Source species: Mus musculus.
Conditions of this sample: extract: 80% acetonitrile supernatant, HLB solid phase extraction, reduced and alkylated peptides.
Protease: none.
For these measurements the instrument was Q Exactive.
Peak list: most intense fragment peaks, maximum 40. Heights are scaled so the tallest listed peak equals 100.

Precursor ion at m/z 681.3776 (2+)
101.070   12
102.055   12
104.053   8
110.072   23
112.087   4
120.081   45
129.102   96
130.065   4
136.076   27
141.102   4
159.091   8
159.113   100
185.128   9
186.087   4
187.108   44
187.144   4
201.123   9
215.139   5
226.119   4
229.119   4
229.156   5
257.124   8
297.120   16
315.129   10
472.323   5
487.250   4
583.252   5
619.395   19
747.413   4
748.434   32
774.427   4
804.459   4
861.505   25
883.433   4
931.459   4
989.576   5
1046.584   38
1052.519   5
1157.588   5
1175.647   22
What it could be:
1. SVEGQLEFRALL, high, 99%
Theoretical neutral mass: 1360.7351 Da
Mass error: +4.1 ppm
Explained intensity: 64%
Cleavages seen: 7 of 11
Residues the ladder does not order: S1-V2, R9-L12
Peak identities:
- 101.07: imm. Q
- 102.06: imm. E
- 112.09: imm. R-NH3
- 120.08: imm. F
- 159.11: a2
- 185.13: internal AL
- 186.09: internal GQ
- 187.11: b2
- 201.12: internal VE-CO
- 229.12: internal VE
- 297.12: internal EGQ-H2O
- 315.13: internal EGQ
- 472.32: y4
- 619.40: y5
- 748.43: y6
- 861.51: y7
- 989.58: y8
- 1046.58: y9
- 1175.65: y10